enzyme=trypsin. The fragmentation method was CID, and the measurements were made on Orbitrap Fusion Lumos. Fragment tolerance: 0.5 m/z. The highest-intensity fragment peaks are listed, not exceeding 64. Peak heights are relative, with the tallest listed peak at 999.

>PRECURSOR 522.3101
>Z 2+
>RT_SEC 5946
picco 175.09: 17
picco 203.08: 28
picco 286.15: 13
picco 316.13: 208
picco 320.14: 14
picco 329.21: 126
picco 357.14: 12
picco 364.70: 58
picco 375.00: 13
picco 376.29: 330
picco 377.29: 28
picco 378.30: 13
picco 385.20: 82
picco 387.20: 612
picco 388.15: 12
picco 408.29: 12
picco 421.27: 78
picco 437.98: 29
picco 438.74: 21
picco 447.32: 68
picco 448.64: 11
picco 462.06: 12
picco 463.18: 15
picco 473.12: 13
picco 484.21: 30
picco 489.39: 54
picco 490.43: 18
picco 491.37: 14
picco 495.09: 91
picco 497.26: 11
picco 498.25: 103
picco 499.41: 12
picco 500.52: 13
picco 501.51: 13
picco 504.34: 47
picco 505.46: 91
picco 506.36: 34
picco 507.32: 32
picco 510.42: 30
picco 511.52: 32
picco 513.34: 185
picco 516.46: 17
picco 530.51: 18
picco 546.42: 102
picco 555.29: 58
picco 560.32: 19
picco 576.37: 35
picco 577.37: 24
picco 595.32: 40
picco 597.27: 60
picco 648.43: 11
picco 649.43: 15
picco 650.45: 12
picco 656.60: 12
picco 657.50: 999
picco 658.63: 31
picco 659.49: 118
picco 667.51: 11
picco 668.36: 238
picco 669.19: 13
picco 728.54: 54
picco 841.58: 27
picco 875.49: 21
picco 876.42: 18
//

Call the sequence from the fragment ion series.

The precursor m/z of 522.3101 at charge 2+ translates to a neutral mass of 1042.606 Da.

y series, read from the C-terminus, beginning at water plus a proton (19.018):
y1 376.29: +357.27 = K(+229.16)
y2 489.39: +113.10 = L/I
y4 657.50: +168.11 = a gap (could be A + P, in either order)
y5 728.54: +71.04 = A
Between the last y ion and the whole peptide (MH+): 315.07 = a gap (could be E + W, in either order)

The b ions, taken from the N-terminus, build up from a proton (1.007):
b ion 316.13: +315.12 = a gap (could be E + W, in either order)
b ion 387.20: +71.07 = A
b ion 484.21: +97.01 = P
b ion 555.29: +71.08 = A
b ion 668.36: +113.07 = L/I
Remainder from the last b ion to MH+ minus water: 357.24 = K(+229.16)

Sequence with mass gaps: <gap 315.12>APALK[+229.1629]. Read L as L or I.

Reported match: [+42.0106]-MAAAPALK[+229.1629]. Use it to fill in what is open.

315.12: [+42.0106]-MAA, 315.125 by calculation
Peptide mass: 1042.605 Da (calculated).

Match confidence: 98%
Ion assignments: b3 = 316.13, y4++ = 329.21, y5++ = 364.70, y1 = 376.29, y1 isotope = 377.29, b4 = 387.20, b4 isotope = 388.15, b5 = 484.21, y2 = 489.39, y2 isotope = 490.43, precursor-H2O++ = 513.34, b6 = 555.29, y4 = 657.50, y4 isotope = 658.63, b7 = 668.36, b7 isotope = 669.19, y5 = 728.54